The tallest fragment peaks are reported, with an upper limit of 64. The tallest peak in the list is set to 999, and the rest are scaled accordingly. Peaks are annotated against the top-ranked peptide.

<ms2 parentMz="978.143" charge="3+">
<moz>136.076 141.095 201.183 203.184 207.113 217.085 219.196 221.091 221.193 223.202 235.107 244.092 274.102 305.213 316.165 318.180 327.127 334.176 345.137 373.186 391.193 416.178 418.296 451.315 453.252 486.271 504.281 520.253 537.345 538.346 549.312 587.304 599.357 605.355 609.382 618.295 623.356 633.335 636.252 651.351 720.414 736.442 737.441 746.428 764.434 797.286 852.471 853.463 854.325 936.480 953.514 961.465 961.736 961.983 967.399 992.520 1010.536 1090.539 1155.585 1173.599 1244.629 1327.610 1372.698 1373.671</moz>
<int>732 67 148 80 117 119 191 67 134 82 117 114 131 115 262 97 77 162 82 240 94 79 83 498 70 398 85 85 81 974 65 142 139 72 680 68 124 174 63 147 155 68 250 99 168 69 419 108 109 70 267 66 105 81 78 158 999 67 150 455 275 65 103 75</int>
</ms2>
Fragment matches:
ion	m/z
y1	451.315
y2	538.346
y3	609.382
y4	737.441
y5	852.471
y6	953.514
y7	1010.536
y8	1173.599
y8(2+)	587.304
y9	1244.629
y11	1372.698
b2	235.107
b3	334.176
b6	651.351
b7	764.434
b9	936.480
y4-NH3	720.414
y7-H2O	992.520
y8-H2O	1155.585
y16-H2O(2+)	961.465
b3-H2O	316.165
b5-H2O	520.253
b6-H2O	633.335
b7-H2O	746.428
a2	207.113
a6	623.356
internal-YG	221.091
internal-DQ	244.092
internal-DGT	274.102
internal-FGL	318.180
internal-TDQ-H2O	327.127
internal-TDQ	345.137
internal-SVFG	391.193
internal-TDQA	416.178
immonium Y	136.076
cleaved tag	305.213
Peptide candidates:
- FSVFGLIGDGTSYSEGAAYGTDQASK[iTRAQ8plex] (prob. 99%)
Chemical formula: C123[13C]7H194N31[15N]O45; Calculated monoisotopic mass: 2931.4081 Da; Share of listed intensity explained: 74%; Cleavages seen: 15 of 25; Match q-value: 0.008; Source protein: Uncharacterized protein (PTTT1_LOCUS10776, A0A8J9S4S7); Location: 34-59; Organism: Phaeodactylum tricornutum; Order not fixed by the main ion series: F1-S2, F4-L6, G8-D9, G10-E15, G16-A17

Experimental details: Sample organism: Phaeodactylum tricornutum. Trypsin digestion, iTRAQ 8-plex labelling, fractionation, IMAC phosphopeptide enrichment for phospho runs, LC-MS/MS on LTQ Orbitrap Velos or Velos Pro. Recorded for this sample: material: cells. The peptides come from proteins digested with trypsin. Source instrument: LTQ Orbitrap Velos.